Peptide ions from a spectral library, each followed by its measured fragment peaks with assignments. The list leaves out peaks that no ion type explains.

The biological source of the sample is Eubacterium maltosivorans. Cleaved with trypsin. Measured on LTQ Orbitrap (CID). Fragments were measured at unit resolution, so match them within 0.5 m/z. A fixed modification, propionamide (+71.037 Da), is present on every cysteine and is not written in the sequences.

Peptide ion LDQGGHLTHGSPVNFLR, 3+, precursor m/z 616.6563
471.12 <13> b5
480.32 <16> b9^2
508.94 <24> b10^2
540.79 <48> y15^3
543.69 <52> b11-NH3^2 or b11-H2O^2
549.37 <9> y4
552.36 <93> b11^2
564.48 <9> y10^2
579.19 <44> y16^3
590.38 <23> b6-H2O
650.41 <6> b13^2
718.18 <28> y13^2
721.34 <9> b7
737.60 <45> y14-H2O^2
745.40 <67> y6
746.55 <100> y14^2
801.47 <26> y15-H2O^2
810.27 <23> y15^2
832.61 <10> y7
867.95 <30> y16^2
889.58 <20> y8
1103.41 <14> b11
Conf.: high

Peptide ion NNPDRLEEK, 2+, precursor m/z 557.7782
212.02 <8> b2-NH3
229.07 <12> b2
258.06 <21> y2-H2O
276.12 <21> y2
441.15 <6> b4
443.96 <34> y7^2
501.02 <19> y8^2
549.21 <100> parent-H2O^2
710.36 <6> b6
822.28 <10> b7-NH3
823.45 <3> b7-NH3 13C
839.44 <79> b7
840.55 <28> b7 13C
868.48 <8> y7-H2O
886.56 <59> y7
887.59 <21> y7 13C
951.47 <5> b8-NH3
968.45 <29> b8
969.52 <10> b8 13C
Conf.: high